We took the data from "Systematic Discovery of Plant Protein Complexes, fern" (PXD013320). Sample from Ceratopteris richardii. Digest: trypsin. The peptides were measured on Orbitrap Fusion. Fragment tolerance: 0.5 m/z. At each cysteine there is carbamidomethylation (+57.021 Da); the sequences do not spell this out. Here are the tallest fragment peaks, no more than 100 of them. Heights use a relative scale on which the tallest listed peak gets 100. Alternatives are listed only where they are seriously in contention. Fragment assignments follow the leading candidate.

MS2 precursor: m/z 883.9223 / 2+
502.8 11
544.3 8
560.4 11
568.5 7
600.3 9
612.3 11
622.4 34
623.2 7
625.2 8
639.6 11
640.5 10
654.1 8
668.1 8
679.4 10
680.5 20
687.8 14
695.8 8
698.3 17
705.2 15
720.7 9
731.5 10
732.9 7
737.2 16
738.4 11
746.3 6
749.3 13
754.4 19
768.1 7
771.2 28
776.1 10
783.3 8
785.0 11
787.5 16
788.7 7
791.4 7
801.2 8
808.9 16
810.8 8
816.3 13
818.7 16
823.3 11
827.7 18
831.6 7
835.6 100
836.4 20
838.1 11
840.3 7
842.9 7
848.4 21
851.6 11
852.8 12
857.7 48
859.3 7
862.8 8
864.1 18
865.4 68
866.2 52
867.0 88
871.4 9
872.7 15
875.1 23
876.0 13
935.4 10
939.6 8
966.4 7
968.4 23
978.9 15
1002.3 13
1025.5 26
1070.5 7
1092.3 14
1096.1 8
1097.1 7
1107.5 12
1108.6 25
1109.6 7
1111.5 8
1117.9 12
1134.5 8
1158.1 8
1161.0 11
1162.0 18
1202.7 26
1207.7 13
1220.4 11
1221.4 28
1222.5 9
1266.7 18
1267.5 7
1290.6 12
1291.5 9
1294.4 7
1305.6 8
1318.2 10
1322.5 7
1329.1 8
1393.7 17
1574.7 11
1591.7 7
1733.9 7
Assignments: 622.4 -> y6, 737.2 -> y7 +D, 865.4 -> y8 +Q, 1107.5 -> y10 +EI, 1221.4 -> y11 +N, 1322.5 -> y12 +T, 1393.7 -> y13 +A, 1202.7 -> b11, 848.4 -> y8-NH3, 1574.7 -> b15-H2O, 875.1 -> prec-H2O++, 623.2 -> y6 isotope, 1222.5 -> y11 isotope
Leading candidate: EMIATNEIQDGGSFVR [almost certain]
Modified residues: none
Error: -0.3 ppm
Intensity explained: 19%
Cleavages seen: 8 of 15
Source protein: Phosphoinositide phospholipase C (KP509_05G054300, A0A8T2UNS7)
Organism: Ceratopteris richardii
Observed mass: 1765.830 Da
Stretches of unproven order: E1-I3, E7-I8, G12-R16